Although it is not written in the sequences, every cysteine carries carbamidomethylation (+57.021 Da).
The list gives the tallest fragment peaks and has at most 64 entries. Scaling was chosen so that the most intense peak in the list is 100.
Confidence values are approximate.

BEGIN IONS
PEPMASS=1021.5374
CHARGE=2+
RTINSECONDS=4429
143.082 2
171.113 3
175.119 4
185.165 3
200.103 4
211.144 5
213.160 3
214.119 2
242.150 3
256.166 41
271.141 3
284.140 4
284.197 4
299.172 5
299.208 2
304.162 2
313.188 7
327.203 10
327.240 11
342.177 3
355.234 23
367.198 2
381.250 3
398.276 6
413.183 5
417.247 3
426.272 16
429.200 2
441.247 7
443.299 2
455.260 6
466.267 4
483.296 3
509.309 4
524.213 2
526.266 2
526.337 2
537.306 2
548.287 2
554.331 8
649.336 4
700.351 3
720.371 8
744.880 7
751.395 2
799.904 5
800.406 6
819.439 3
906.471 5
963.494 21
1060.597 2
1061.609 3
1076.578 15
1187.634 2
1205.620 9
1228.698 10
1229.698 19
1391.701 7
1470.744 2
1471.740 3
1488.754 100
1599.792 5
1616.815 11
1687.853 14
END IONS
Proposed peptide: AALVAQPWELGSVATMLER
Reliability: firm
Modified residues: none; Chemical formula: C91H148N24O27S; Bonds covered: 17 of 18; Protein: DNA gyrase subunit A (gyrA, A0A6L9JT02); Organism: Photorhabdus laumondii; Observed mass: 2041.060 Da; Residues the ladder does not order: none
Interpreted peaks: {"143.082": "b2", "171.113": "int(VA)", "175.119": "y1", "185.165": "int(LV-CO)", "200.103": "int(AQ)", "213.160": "int(LV)", "256.166": "b3", "284.140": "int(PW)", "284.197": "int(ALV)", "299.172": "int(VAQ)", "304.162": "y2", "327.240": "a4", "355.234": "b4", "398.276": "a5", "413.183": "int(PWE)", "417.247": "y3", "426.272": "b5", "526.266": "int(PWEL)", "526.337": "a6", "537.306": "b6-NH3", "548.287": "y4", "554.331": "b6", "649.336": "y5", "720.371": "y6", "744.880": "y13++", "799.904": "y14-H2O++", "800.406": "y14-H2O++ isotope", "819.439": "y7", "906.471": "y8", "963.494": "y9", "1076.578": "y10", "1205.620": "y11", "1391.701": "y12", "1470.744": "y13-H2O", "1471.740": "y13-NH3", "1488.754": "y13", "1599.792": "y14-NH3", "1616.815": "y14", "1687.853": "y15"}

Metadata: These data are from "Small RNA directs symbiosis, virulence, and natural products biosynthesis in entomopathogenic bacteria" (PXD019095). Organism of origin: Photorhabdus laumondii. The digestion used trypsin. Analysis was carried out on Q Exactive.